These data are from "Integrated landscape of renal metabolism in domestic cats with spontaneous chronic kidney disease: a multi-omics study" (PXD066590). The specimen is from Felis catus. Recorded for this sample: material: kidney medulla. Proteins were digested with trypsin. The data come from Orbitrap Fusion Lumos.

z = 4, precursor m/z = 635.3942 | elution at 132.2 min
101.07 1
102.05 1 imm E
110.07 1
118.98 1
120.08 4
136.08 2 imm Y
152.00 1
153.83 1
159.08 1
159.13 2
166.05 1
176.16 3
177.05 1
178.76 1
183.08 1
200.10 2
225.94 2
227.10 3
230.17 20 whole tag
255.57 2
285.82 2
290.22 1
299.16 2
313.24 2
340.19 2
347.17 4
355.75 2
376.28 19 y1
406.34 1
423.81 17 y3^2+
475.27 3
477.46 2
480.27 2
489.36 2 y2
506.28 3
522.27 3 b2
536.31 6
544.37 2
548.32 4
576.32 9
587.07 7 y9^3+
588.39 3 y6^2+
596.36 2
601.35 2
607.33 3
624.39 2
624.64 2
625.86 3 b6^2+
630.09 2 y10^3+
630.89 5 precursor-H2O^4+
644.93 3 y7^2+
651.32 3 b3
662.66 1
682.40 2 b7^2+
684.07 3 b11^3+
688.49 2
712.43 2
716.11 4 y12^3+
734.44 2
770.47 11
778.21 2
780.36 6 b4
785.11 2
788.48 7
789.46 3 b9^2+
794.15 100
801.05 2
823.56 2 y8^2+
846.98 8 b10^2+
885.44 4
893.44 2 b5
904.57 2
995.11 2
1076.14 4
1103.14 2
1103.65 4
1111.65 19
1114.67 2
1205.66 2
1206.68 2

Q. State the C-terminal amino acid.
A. It is lysine (K).

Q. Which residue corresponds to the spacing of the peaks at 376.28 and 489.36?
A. Subtraction gives 113.08, which matches the residue mass of leucine or isoleucine (L/I) (113.08).

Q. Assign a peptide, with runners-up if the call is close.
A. (tmt)-YEEEIK(tmt)ILTDK(tmt)LK(tmt)
Probability correct: 0.99
Lower-ranked matches: -